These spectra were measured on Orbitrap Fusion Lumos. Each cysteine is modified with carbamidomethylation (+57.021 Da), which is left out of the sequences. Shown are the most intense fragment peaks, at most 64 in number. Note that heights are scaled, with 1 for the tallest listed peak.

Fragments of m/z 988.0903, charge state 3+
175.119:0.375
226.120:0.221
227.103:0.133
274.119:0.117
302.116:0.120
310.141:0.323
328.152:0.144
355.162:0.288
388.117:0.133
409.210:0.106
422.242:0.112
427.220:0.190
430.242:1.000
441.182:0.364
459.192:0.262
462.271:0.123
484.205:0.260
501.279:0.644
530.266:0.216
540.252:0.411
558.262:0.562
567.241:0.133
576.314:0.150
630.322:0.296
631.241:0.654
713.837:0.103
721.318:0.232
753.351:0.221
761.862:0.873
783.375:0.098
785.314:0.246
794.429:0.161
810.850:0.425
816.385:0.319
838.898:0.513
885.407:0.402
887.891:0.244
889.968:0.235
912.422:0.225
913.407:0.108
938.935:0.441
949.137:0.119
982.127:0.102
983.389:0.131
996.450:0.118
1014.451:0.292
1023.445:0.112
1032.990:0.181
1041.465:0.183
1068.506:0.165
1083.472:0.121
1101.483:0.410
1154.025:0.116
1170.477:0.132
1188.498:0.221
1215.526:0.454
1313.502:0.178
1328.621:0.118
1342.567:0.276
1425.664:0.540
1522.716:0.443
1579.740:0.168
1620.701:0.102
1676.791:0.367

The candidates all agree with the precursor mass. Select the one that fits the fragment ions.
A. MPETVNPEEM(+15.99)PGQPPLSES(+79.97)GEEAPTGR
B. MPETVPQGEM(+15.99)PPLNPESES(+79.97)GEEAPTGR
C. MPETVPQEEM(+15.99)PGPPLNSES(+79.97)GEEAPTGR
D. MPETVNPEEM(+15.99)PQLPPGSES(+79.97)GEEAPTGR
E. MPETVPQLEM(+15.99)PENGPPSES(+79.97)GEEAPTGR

Chosen: C (MPETVPQEEM(+15.99)PGPPLNSES(+79.97)GEEAPTGR).

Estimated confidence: almost certain
What each peak is:
| m/z | ion |
|---|---|
| 175.119 | y1 |
| 226.120 | int. PQ |
| 227.103 | int. PE |
| 302.116 | int. M(+15.99)PG |
| 310.141 | int. PET-H2O |
| 328.152 | int. PET |
| 355.162 | int. PQE |
| 422.242 | int. PPLN |
| 427.220 | int. PETV |
| 430.242 | y4 |
| 441.182 | b4-H2O |
| 459.192 | b4 |
| 462.271 | int. PGPPL |
| 484.205 | int. PQEE |
| 501.279 | y5 |
| 530.266 | a5 |
| 540.252 | b5-H2O |
| 558.262 | b5 |
| 576.314 | int. PGPPLN |
| 630.322 | y6 |
| 631.241 | int. PQEEM(+15.99) |
| 761.862 | y15-H3PO4++ |
| 783.375 | b7 |
| 810.850 | y15++ |
| 816.385 | y8 |
| 838.898 | y17-H3PO4++ |
| 885.407 | y9-H3PO4 |
| 887.891 | y17++ |
| 912.422 | b8 |
| 983.389 | y9 |
| 1014.451 | y10-H3PO4 |
| 1023.445 | b9-H2O |
| 1041.465 | b9 |
| 1101.483 | y11-H3PO4 |
| 1154.025 | y22-H3PO4++ |
| 1170.477 | b10-H2O |
| 1188.498 | b10 |
| 1215.526 | y12-H3PO4 |
| 1313.502 | y12 |
| 1328.621 | y13-H3PO4 |
| 1342.567 | b12 |
| 1425.664 | y14-H3PO4 |
| 1522.716 | y15-H3PO4 |
| 1579.740 | y16-H3PO4 |
| 1620.701 | y15 |
| 1676.791 | y17-H3PO4 |